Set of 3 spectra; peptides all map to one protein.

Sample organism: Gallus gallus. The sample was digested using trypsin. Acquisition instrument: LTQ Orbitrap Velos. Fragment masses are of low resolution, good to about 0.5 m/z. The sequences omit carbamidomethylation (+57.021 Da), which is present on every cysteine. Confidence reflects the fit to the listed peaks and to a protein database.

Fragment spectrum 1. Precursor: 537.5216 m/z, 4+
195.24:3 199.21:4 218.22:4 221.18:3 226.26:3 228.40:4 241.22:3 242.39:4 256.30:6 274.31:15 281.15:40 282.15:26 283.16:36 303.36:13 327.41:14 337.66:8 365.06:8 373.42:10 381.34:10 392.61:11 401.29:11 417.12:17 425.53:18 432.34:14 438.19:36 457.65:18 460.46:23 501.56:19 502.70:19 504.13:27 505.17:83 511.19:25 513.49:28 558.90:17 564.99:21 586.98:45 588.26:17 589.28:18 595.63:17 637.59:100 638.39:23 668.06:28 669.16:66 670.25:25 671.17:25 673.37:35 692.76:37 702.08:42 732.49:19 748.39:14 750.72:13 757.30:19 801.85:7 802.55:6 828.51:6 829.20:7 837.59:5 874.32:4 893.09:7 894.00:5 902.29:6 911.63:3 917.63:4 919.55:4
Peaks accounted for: 303.36 is y2 | 432.34 is y3 | 673.37 is y5 | 401.29 is y6(2+) | 586.98 is y9(2+) | 637.59 is y10(2+) | 425.53 is y10(3+) | 702.08 is y11(2+) | 564.99 is y13(3+) | 327.41 is b3 | 373.42 is b6(2+) | 874.32 is b7 | 801.85 is b13(2+) | 513.49 is y8-H2O(2+) | 438.19 is b7(2+) or b4-H2O
Suggested sequence: KVVECEETEELQKLEQR
Estimated probability: 0.99

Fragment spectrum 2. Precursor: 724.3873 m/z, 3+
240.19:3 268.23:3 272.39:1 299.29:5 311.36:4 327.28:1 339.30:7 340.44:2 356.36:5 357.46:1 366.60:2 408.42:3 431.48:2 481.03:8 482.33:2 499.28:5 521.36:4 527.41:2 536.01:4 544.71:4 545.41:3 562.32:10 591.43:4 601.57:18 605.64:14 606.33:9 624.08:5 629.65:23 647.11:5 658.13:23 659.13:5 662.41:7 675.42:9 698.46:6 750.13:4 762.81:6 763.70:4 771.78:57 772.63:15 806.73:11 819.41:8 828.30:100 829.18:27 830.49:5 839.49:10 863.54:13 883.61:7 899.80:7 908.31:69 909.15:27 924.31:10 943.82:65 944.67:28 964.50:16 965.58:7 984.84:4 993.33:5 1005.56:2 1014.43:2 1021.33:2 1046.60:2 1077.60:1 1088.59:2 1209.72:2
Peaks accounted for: 1088.59 is y10 | 544.71 is y10(2+) | 601.57 is y11(2+) | 658.13 is y12(2+) | 771.78 is y14(2+) | 828.30 is y15(2+) | 908.31 is y16(2+) | 943.82 is y17(2+) | 629.65 is y17(3+) | 993.33 is y18(2+) | 606.33 is b11(2+) | 299.29 is y3-H2O | 499.28 is b5-H2O | 839.49 is b8-H2O
Suggested sequence: EGVACLNLLLQTQKGDNLGK
Estimated probability: 0.99

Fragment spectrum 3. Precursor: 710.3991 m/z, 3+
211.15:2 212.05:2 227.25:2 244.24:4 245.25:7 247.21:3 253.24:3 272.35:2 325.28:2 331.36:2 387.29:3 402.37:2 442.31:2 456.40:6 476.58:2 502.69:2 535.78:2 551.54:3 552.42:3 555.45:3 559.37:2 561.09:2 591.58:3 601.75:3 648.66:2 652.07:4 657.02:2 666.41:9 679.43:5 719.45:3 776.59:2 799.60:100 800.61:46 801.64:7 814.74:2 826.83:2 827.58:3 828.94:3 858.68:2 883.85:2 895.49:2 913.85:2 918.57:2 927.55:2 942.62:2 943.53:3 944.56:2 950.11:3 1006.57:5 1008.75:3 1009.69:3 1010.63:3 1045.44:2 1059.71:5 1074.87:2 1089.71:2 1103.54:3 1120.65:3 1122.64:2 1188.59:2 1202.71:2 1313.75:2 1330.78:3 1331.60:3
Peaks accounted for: 456.40 is y4 | 555.45 is y5 | 799.60 is y7 | 1009.69 is y9 | 1008.75 is y18(2+) | 227.25 is b2 | 387.29 is b3 | 719.45 is b6 | 1006.57 is b9 | 1120.65 is b10 | 561.09 is b10(2+) | 1330.78 is b12 | 1313.75 is b12-NH3 | 800.61 is y7+i | 1010.63 is y9+i
Suggested sequence: LLCKGFGTENPLPFVPVLK
Estimated probability: 0.99

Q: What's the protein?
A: HEAT repeat-containing protein 1 (HEATR1, A0A8V0Y8Z0).